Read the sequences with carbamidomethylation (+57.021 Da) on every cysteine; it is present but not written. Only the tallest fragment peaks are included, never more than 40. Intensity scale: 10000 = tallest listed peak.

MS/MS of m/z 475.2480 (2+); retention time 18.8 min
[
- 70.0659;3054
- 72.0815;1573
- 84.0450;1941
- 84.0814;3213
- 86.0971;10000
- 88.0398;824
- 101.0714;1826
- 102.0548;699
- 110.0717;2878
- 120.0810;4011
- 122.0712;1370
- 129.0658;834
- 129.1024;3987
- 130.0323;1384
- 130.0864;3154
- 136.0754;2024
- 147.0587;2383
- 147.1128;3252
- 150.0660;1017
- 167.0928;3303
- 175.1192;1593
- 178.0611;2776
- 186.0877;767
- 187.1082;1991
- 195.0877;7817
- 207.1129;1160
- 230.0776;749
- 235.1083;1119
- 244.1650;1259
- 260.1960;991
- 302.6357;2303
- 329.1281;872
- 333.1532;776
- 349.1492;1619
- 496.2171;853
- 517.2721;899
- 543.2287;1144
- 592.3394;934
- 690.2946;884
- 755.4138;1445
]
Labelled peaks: imm(L/I) (86.0971) | b2 (195.0877) | imm(F) (120.0810) | y1-H2O (129.1024) | a2 (167.0928) | y1 (147.1128) | imm(K-NH3) (84.0814) | y1-NH3 (130.0864) | imm(H) (110.0717) | imm(Y) (136.0754) | imm(Q-NH3) (84.0450) | imm(Q) (101.0714) | int(YGQ) (349.1492) | y6 (755.4138) | b5 (543.2287) | y2 (260.1960) | y5 (592.3394) | b6 (690.2946) | int(YGQF) (496.2171) | int(GQF) (333.1532) | int(GQ) (186.0877)
Proposed peptide: GHYGQFIK
Assignment confidence: very high
Modifications: none
Elemental formula: C45H64N12O11
Precursor mass error: -0.3 ppm
Explained intensity: 67%
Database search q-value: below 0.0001
Neutral mass: 948.481 Da
Residues the ladder does not order: G1-H2, G4-Q5

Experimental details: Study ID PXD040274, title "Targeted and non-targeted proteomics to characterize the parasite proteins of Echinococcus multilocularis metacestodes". Origin (species): Echinococcus multilocularis. Digestion of the proteins employed trypsin. The experiment used HCD for fragmentation.